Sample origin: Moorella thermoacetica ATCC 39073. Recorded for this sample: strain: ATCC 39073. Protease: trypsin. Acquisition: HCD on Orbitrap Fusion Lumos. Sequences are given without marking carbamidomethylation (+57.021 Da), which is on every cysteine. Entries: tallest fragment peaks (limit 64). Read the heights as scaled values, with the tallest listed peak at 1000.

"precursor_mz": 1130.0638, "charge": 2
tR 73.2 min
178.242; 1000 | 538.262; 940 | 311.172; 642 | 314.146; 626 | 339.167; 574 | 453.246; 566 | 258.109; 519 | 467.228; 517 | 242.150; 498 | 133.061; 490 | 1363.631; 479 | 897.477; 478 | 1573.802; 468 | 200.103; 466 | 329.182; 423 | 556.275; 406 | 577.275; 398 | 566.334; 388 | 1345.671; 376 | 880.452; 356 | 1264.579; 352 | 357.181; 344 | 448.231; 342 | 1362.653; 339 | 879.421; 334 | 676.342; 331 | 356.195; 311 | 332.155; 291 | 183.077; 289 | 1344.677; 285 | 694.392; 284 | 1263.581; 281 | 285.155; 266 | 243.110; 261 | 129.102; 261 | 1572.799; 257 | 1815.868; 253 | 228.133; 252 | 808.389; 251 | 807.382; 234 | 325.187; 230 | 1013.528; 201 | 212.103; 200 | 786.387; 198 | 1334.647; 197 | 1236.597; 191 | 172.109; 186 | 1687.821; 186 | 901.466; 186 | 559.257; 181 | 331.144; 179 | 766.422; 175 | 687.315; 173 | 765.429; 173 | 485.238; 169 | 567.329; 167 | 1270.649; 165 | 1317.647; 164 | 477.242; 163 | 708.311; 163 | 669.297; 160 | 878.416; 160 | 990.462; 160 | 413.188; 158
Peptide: EAGVQAMVEGPGHVPLNQIQAN (99%)
Modifications: none; Monoisotopic mass: 2258.1114 Da; Matched intensity: 55%; Backbone bonds with an ion: 11 of 21; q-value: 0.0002; Cleavage: one end was not made by the enzyme
Fragment annotation: 133.061: y1 | 183.077: b2-H2O | 212.103: internal GPG | 228.133: internal AGV | 258.109: b3 | 285.155: internal GVQ | 314.146: y3-H2O | 325.187: internal PLN | 329.182: a4 | 331.144: internal QAM | 332.155: y3 | 339.167: b4-H2O | 356.195: internal LNQ | 357.181: b4 | 453.246: internal PLNQ | 467.228: b5-H2O | 485.238: b5 | 538.262: b6-H2O | 556.275: b6 | 566.334: internal PLNQI | 669.297: b7-H2O | 687.315: b7 | 694.392: internal PLNQIQ | 786.387: b8 | 880.452: y8-NH3 | 897.477: y8 | 1263.581: b13 | 1264.579: b13 M+1 | 1270.649: y12-NH3 | 1362.653: b14 | 1572.799: b16 | 1573.802: b16 M+1